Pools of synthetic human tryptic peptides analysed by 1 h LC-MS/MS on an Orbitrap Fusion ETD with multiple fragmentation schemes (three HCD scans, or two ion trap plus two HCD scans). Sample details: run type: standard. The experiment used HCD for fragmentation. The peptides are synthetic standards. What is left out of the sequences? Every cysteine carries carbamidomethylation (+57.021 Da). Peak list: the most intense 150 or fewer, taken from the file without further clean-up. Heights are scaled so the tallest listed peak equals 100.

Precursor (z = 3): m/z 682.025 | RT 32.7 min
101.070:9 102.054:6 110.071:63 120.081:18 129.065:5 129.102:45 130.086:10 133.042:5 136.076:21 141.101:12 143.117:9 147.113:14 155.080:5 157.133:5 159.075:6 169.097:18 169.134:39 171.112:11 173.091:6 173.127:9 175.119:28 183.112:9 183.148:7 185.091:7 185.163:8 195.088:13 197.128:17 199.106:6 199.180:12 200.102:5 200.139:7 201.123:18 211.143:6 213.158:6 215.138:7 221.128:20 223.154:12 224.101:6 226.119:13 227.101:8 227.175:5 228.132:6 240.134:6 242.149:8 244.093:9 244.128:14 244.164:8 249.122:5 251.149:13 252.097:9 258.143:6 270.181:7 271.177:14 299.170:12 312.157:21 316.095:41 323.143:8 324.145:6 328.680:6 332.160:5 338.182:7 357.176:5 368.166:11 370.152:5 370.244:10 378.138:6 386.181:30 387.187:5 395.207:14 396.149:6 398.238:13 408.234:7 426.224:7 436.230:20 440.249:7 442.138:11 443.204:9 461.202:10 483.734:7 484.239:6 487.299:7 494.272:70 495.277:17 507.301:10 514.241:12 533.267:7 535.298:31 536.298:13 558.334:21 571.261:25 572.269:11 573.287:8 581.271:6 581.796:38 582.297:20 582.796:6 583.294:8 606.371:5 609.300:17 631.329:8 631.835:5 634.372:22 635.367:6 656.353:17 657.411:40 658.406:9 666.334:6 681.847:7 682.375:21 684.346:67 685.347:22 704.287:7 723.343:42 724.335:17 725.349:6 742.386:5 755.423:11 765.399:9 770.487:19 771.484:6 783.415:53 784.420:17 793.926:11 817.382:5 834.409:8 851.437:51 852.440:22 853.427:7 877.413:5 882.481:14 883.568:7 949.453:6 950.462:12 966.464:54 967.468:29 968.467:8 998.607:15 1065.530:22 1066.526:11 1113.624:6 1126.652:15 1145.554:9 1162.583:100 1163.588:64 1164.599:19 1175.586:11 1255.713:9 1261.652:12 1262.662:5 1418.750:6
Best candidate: TFHGAGLVVPVDKNDVGYR, probability 99%
PTMs: none; Molecular formula: C92H142N26O27; Intensity explained: 61%; Backbone bonds with an ion: 17 of 18; Observed mass: 2043.053 Da
Interpreted peaks:
- 175.119: y1 +R
- 338.182: y2 +Y
- 395.207: y3 +G
- 494.272: y4 +V
- 609.300: y5 +D
- 723.343: y6 +N
- 851.437: y7 +K
- 426.224: y7++
- 966.464: y8 +D
- 483.734: y8++
- 1065.530: y9 +V
- 533.267: y9++
- 1162.583: y10 +P
- 581.796: y10++
- 1261.652: y11 +V
- 631.329: y11++
- 249.122: b2 +TF
- 386.181: b3 +H
- 443.204: b4 +G
- 514.241: b5 +A
- 571.261: b6 +G
- 684.346: b7 +L
- 783.415: b8 +V
- 882.481: b9 +V
- 834.409: y7-NH3
- 1145.554: y10-NH3
- 573.287: y10-NH3++
- 666.334: b7-H2O
- 765.399: b8-H2O
- 1418.750: b14-NH3
- 221.128: a2
- 656.353: a7
- 755.423: a8
- 101.070: int(GA-CO)
- 129.065: int(GA)
- 143.117: int(GL-CO)
- 169.134: int(VP-CO)
- 171.112: int(GL)
- 185.163: int(LV-CO)
- 195.088: int(HG)
- 197.128: int(VP)
- 213.158: int(LV)
- 242.149: int(AGL)
- 244.128: int(DK)
- 270.181: int(GLV)
- 299.170: int(GAGL)
- 312.157: int(PVD)
- 323.143: int(HGAG)
- 440.249: int(PVDK)
- 110.071: H immonium
- 120.081: F immonium
- 136.076: Y immonium
- 387.187: b3 isotope
- 484.239: y8++ isotope
- 495.277: y4 isotope
- 572.269: b6 isotope
- 582.297: y10++ isotope
- 582.796: y10++ 2nd isotope
- 631.835: y11++ isotope
- 685.347: b7 isotope
- 784.420: b8 isotope
- 852.440: y7 isotope
- 967.468: y8 isotope
- 968.467: y8 2nd isotope
- 1066.526: y9 isotope
- 1163.588: y10 isotope
- 1164.599: y10 2nd isotope
- 1262.662: y11 isotope